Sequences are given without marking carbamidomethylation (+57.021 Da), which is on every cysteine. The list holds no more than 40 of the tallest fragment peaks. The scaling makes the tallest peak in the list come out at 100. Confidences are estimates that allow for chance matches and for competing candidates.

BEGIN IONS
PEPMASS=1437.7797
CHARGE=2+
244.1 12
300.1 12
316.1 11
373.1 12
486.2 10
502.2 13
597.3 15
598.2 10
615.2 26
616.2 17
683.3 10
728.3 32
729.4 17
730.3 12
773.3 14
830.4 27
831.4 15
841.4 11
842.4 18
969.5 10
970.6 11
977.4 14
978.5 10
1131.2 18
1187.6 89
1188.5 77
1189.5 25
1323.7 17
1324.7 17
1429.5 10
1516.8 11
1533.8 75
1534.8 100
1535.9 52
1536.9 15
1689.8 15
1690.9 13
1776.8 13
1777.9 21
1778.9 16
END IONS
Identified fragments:
m/z 773.3: y7
m/z 830.4: y8 +G
m/z 977.4: y9 +F
m/z 1187.6: y11 +PL
m/z 1323.7: y12 +K[Label:13C(6)15N(2)]
m/z 1533.8: y14 +PL
m/z 1689.8: y16 +GV
m/z 1776.8: y17 +S
m/z 300.1: b3 +IGE
m/z 486.2: b4 +W
m/z 615.2: b5 +E
m/z 728.3: b6 +L
m/z 841.4: b7 +I
m/z 969.5: b8 +Q
m/z 1516.8: y14-17
m/z 597.3: b5-18
m/z 1429.5: precursor-17(2+)
m/z 729.4: b6 13C
m/z 831.4: y8 13C
m/z 978.5: y9 13C
m/z 1188.5: y11 13C
m/z 1324.7: y12 13C
m/z 1690.9: y16 13C
Call: IGEWELIQESGVPLK[Label:13C(6)15N(2)]PLFGPGYTGIR[Label:13C(6)15N(4)] 99%
Modifications: a heavy SILAC label on K15 and a heavy SILAC label on R26; Elemental formula: C122[13C]12H206N26[15N]6O37; Monoisotopic mass: 2873.5446 Da; Error: +0.1 ppm; Intensity explained: 60%; Order not shown by the fragments: I1-E3, G11-V12, P13-L14, P16-L17, P20-R26

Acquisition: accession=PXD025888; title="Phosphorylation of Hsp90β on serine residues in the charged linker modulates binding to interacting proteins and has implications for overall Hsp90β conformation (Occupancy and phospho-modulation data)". Sample origin: Homo sapiens. The instrument in this experiment was Orbitrap Fusion. The fragment scans are low resolution (about ±0.5 m/z).